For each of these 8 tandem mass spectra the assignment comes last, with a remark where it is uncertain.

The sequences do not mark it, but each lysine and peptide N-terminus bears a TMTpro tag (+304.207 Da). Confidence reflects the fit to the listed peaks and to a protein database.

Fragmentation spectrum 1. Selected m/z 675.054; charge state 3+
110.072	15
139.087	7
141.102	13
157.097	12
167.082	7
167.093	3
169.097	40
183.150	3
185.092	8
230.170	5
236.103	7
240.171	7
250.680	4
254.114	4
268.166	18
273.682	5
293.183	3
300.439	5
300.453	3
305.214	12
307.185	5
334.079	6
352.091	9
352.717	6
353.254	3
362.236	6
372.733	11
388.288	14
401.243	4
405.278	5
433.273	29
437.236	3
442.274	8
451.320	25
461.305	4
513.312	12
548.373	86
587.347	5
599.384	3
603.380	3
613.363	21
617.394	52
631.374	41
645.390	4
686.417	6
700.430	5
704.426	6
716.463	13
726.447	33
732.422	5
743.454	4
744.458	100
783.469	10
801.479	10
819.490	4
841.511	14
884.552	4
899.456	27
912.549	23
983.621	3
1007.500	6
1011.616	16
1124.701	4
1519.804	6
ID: GAPTLPAVIPSS(+79.97)PK
Probability: 95%
Lower-ranked matches: -
Modifications: phosphorylation on S12
Chemical formula: C77[13C]14H154N17[15N]4O27P
Theoretical neutral mass: 2022.1412 Da
Intensity explained: 78%
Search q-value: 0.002
Measured neutral mass: 2022.140 Da
Peak identities:
- 141.10: AP-CO internal
- 157.10: PS-CO internal
- 167.08: PS-H2O internal
- 169.10: AP internal
- 185.09: PS internal
- 268.17: PAV internal
- 305.21: intact tag
- 334.08: PSS(+79.97)-H2O internal
- 352.09: PSS(+79.97) internal
- 352.72: y4-H3PO4^2+
- 362.24: b1
- 401.24: y5-H3PO4^2+
- 405.28: a2
- 433.27: b2
- 451.32: y1
- 548.37: y2
- 603.38: a4
- 613.36: b4-H2O
- 617.39: y3-H3PO4
- 631.37: b4
- 704.43: y4-H3PO4
- 716.46: a5
- 726.45: b5-H2O
- 744.46: b5
- 801.48: y5-H3PO4
- 841.51: b6
- 884.55: a7
- 899.46: y5
- 912.55: b7
- 983.62: a8
- 1011.62: b8
- 1124.70: b9

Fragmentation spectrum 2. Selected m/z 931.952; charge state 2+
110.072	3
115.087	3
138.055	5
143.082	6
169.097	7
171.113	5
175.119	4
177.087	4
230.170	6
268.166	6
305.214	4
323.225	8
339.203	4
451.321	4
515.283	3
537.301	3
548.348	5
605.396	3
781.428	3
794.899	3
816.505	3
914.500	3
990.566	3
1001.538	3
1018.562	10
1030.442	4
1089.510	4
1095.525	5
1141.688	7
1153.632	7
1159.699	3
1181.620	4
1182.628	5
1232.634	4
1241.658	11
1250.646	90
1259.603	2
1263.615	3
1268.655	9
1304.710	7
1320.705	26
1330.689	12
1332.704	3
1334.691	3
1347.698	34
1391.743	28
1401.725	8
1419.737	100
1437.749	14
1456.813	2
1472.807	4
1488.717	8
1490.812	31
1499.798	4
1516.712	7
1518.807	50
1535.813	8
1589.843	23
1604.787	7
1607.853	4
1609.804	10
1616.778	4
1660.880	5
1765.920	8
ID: SRPQASSYS(+79.97)PAVAAS
Probability: 99%
Lower-ranked matches: -
Modifications: phosphorylation on S9
Chemical formula: C70[13C]7H125N20[15N]2O29P
Theoretical neutral mass: 1861.8896 Da
Intensity explained: 29%
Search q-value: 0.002
Measured neutral mass: 1861.889 Da
Peak identities:
- 177.09: y2
- 268.17: PAV internal
- 305.21: intact tag
- 339.20: PAVA internal
- 515.28: y6
- 548.35: b2
- 914.50: b6-NH3
- 990.57: a7
- 1001.54: b7-NH3
- 1018.56: b7
- 1153.63: a8
- 1181.62: b8
- 1182.63: b8 isotope
- 1250.65: b9-H3PO4
- 1347.70: b10-H3PO4
- 1488.72: a11
- 1516.71: b11

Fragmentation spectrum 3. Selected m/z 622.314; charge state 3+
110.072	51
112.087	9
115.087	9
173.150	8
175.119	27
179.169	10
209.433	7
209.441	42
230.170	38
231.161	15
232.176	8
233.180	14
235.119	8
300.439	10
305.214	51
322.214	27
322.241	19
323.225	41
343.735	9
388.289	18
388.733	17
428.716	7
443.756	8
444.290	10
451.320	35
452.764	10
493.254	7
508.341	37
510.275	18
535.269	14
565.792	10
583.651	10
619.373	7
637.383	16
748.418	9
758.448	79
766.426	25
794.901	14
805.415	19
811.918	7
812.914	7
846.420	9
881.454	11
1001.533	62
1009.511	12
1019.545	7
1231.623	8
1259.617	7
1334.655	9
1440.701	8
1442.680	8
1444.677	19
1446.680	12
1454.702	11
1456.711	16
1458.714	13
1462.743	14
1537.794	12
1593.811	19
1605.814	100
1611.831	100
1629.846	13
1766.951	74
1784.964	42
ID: RLS(+79.97)DQDEEGK
Probability: 99%
Lower-ranked matches: -
Modifications: phosphorylation on S3
Chemical formula: C62[13C]14H128N17[15N]4O30P
Theoretical neutral mass: 1863.9225 Da
Intensity explained: 31%
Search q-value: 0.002
Measured neutral mass: 1863.920 Da
Peak identities:
- 112.09: imm R-NH3
- 231.16: b1^2+
- 305.21: intact tag
- 322.21: b3-H3PO4^2+
- 428.72: b4^2+
- 443.76: b5-H3PO4^2+
- 451.32: y1
- 508.34: y2
- 565.79: b7-H3PO4^2+
- 619.37: y3-H2O
- 637.38: y3
- 748.42: y4-H2O
- 758.45: b4-H3PO4
- 766.43: y4
- 881.45: y5
- 1001.53: b6-H3PO4
- 1009.51: y6
- 1259.62: b8-H3PO4

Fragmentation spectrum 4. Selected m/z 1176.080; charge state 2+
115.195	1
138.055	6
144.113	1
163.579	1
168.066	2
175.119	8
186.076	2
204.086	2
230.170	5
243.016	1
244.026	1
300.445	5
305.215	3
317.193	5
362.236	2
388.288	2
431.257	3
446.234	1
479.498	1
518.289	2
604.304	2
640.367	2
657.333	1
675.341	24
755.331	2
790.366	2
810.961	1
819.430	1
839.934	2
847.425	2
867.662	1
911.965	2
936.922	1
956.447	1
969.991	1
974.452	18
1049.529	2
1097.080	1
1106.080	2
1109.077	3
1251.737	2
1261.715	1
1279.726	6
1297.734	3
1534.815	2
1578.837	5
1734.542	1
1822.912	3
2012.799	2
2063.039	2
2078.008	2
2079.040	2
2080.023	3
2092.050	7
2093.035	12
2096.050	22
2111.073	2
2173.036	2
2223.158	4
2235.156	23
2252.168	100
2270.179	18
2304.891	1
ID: GS(+79.97)SGGSGAKPSDAASEAAR
Probability: 98%
Lower-ranked matches: -
Modifications: phosphorylation on S2
Chemical formula: C80[13C]14H158N25[15N]4O38P
Theoretical neutral mass: 2350.1411 Da
Intensity explained: 28%
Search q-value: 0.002
Measured neutral mass: 2350.145 Da
Peak identities:
- 175.12: y1
- 305.22: intact tag
- 317.19: y3
- 362.24: b1
- 431.26: b2-H3PO4
- 446.23: y4
- 518.29: b3-H3PO4
- 604.30: y6
- 640.37: b9-H3PO4^2+
- 657.33: y7-H2O
- 675.34: y7
- 790.37: y8
- 839.93: y15^2+
- 847.43: b8-H3PO4
- 911.97: y17^2+
- 956.45: y10-H2O
- 974.45: y10
- 1279.73: b9-H3PO4
- 1534.82: y13
- 1578.84: b12-H3PO4
- 1822.91: y17
- 2079.04: b18-H3PO4

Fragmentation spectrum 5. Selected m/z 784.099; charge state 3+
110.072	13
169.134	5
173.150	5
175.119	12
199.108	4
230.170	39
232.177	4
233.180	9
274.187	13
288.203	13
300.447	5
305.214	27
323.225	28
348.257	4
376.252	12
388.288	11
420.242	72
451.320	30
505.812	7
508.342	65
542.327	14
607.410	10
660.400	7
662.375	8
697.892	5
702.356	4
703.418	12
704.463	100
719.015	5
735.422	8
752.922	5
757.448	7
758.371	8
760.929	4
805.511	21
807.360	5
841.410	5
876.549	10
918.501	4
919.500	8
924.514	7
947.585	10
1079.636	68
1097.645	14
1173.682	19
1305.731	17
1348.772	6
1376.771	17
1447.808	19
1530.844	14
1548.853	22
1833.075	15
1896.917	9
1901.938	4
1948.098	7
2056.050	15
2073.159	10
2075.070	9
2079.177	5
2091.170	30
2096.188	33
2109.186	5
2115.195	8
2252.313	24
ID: N(+0.98)GT(+79.97)KSPEAATPVGK
Probability: 90%
Lower-ranked matches: -
Modifications: deamidation on N1 and phosphorylation on T3
Chemical formula: C81[13C]21H172N19[15N]6O34P
Theoretical neutral mass: 2349.2763 Da
Intensity explained: 52%
Measured neutral mass: 2349.275 Da
Peak identities:
- 199.11: TP internal
- 305.21: intact tag
- 420.24: b1
- 451.32: y1
- 508.34: y2
- 607.41: y3
- 702.36: b7^2+
- 704.46: y4
- 805.51: y5
- 876.55: y6
- 947.59: y7
- 1079.64: b5-H3PO4
- 1173.68: y9
- 1305.73: b7-H3PO4
- 1376.77: b8-H3PO4
- 1447.81: b9-H3PO4
- 1548.85: b10-H3PO4
- 1833.08: y13-H3PO4

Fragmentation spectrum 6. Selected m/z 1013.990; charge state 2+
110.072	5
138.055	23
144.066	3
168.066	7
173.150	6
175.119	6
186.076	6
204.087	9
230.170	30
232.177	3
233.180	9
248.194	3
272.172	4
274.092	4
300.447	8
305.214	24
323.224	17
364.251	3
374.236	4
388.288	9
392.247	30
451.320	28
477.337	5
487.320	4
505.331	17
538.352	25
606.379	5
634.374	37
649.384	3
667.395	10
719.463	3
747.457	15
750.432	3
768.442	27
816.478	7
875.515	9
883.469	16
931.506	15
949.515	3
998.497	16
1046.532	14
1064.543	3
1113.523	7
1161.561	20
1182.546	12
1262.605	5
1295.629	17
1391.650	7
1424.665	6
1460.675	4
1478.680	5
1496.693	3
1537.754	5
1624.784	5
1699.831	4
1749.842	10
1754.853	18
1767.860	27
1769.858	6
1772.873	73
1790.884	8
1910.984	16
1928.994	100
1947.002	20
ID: SLELS(+79.97)DDDTESK
Probability: 99%
Lower-ranked matches: -
Modifications: phosphorylation on S5
Chemical formula: C69[13C]14H138N15[15N]4O36P
Theoretical neutral mass: 2025.9641 Da
Intensity explained: 46%
Measured neutral mass: 2025.965 Da
Peak identities:
- 305.21: intact tag
- 364.25: a1
- 392.25: b1
- 451.32: y1
- 477.34: a2
- 487.32: b2-H2O
- 505.33: b2
- 538.35: y2
- 606.38: a3
- 634.37: b3
- 649.38: y3-H2O
- 667.40: y3
- 719.46: a4
- 747.46: b4
- 750.43: y4-H2O
- 768.44: y4
- 816.48: b5-H3PO4
- 883.47: y5
- 931.51: b6-H3PO4
- 998.50: y6
- 1046.53: b7-H3PO4
- 1113.52: y7
- 1161.56: b8-H3PO4
- 1182.55: y8-H3PO4
- 1262.61: b9-H3PO4
- 1295.63: y9-H3PO4
- 1391.65: b10-H3PO4
- 1424.67: y10-H3PO4
- 1478.68: b11-H3PO4
- 1537.75: y11-H3PO4

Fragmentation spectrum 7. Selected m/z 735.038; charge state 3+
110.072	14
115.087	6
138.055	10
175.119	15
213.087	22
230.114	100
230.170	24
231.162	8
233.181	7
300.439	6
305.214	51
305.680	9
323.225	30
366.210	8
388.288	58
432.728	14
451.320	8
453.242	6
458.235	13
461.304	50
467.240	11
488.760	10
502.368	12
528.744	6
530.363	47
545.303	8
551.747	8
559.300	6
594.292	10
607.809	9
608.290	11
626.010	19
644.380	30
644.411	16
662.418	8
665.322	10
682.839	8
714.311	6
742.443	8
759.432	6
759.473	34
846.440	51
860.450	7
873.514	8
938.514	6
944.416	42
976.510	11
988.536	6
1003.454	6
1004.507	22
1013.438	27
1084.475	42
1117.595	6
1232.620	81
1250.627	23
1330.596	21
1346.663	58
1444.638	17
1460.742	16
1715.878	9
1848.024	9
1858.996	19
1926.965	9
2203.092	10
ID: RNS(+79.97)SDSAIDNPKPN
Probability: 65%
Lower-ranked matches: RNSS(+79.97)DSAIDNPKPN (prob. 35%)
Measured neutral mass: 2202.092 Da
Peak identities (best match):
- 213.09: y2-NH3
- 230.11: y2
- 231.16: b1^2+
- 305.21: intact tag
- 366.21: b4-H3PO4^2+
- 467.24: b6-H3PO4^2+
- 502.37: PK-CO internal
- 530.36: PK internal
- 551.75: b7^2+
- 559.30: b8-H3PO4^2+
- 608.29: b8^2+
- 644.38: b3-H3PO4
- 662.42: y3
- 714.31: b10-NH3^2+
- 742.44: y4-NH3
- 759.43: DNPK internal
- 759.47: y4
- 846.44: b5-H3PO4
- 873.51: y5
- 938.51: b12-H3PO4^2+
- 944.42: b5
- 988.54: y6
- 1004.51: b7-H3PO4
- 1013.44: b6-H2O
- 1084.48: b7-H2O
- 1117.60: b8-H3PO4
- 1232.62: b9-H3PO4
- 1330.60: b9
- 1346.66: b10-H3PO4
- 1444.64: b10
- 2203.09: precursor

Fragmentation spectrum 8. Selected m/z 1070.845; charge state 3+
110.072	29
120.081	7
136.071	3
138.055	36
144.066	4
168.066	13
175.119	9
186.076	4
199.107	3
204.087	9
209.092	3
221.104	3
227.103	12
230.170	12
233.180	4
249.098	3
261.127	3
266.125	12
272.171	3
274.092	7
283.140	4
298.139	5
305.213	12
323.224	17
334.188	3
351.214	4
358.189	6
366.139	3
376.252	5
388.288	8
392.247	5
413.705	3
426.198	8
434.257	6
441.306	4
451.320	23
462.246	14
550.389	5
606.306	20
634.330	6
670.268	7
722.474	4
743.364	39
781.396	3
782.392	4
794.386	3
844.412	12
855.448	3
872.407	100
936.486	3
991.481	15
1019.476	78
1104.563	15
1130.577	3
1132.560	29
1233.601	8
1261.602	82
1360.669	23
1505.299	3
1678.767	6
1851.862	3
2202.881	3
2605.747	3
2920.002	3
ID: EGDHEFLEVPEAQEDVEATFPVHQPG
Probability: 90%
Lower-ranked matches: -
Modifications: only the fixed ones
Chemical formula: C136[13C]7H209N33[15N]2O49
Theoretical neutral mass: 3209.5114 Da
Intensity explained: 70%
Measured neutral mass: 3209.513 Da
Peak identities:
- 110.07: imm H
- 120.08: imm F
- 199.11: PE-CO internal
- 209.09: PE-H2O internal
- 227.10: PE internal
- 266.13: HQ internal
- 283.14: y3-H2O
- 298.14: PEA internal
- 305.21: intact tag
- 334.19: PVH internal
- 426.20: PEAQ internal
- 434.26: b1
- 462.25: PVHQ internal
- 606.31: b3
- 634.33: y6
- 670.27: PEAQED internal
- 743.36: b4
- 781.40: y7
- 844.41: a5
- 872.41: b5
- 991.48: a6
- 1019.48: b6
- 1104.56: a7
- 1132.56: b7
- 1233.60: a8
- 1261.60: b8
- 1360.67: b9

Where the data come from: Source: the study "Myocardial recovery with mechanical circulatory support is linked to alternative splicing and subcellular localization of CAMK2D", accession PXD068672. The sample was taken from Homo sapiens. The study looks for molecular signatures of myocardial recovery after left ventricular assist device (LVAD) support in heart failure. Paired pre- and post-LVAD left ventricular samples from responders and non-responders, plus non-failing control hearts, were profiled by TMTpro quantitative proteomics and phosphoproteomics. enzyme=trypsin. Mass spectrometer used: Q Exactive HF-X. Multiply charged fragments may be listed at their singly charged m/z, since the data were charge-deconvoluted.